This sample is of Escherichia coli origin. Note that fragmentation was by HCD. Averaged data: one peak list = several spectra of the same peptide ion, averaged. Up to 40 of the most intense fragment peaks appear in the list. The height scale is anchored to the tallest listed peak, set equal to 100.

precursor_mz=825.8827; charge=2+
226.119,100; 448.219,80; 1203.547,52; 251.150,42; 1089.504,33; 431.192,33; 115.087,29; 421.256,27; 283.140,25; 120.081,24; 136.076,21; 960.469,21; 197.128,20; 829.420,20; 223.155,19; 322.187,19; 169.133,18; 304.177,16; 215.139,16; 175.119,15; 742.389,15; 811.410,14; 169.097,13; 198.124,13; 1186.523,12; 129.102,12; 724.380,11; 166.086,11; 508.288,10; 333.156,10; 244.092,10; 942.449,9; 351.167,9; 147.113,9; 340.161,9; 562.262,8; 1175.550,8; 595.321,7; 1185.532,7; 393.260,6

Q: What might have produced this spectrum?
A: HLAVSSFSMENPQGF
Conf.: firm

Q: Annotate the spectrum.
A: 166.086 y1, 351.167 y3, 448.219 y4, 562.262 y5, 251.150 b2, 322.187 b3, 421.256 b4, 508.288 b5, 595.321 b6, 742.389 b7, 829.420 b8, 960.469 b9, 1089.504 b10, 1203.547 b11, 333.156 y3-H2O, 431.192 y4-NH3, 304.177 b3-H2O, 724.380 b7-H2O, 811.410 b8-H2O, 942.449 b9-H2O, 1185.532 b11-H2O, 1186.523 b11-NH3, 223.155 a2, 393.260 a4, 1175.550 a11, 198.124 internal PQ-CO, 226.119 internal PQ, 244.092 internal EN, 283.140 internal PQG, 340.161 internal NPQ, 120.081 immonium F

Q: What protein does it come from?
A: Glucans biosynthesis protein G (mdoG, P33136), residues 296 to 310.

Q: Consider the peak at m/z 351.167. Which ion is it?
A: Ion y3 is the peak at m/z 351.167: the last 3 residues (QGF), charge 1+.

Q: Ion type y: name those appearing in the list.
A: y1, y3, y4 and y5.

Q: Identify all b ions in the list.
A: b2, b3, b4, b5, b6, b7, b8, b9, b10 and b11.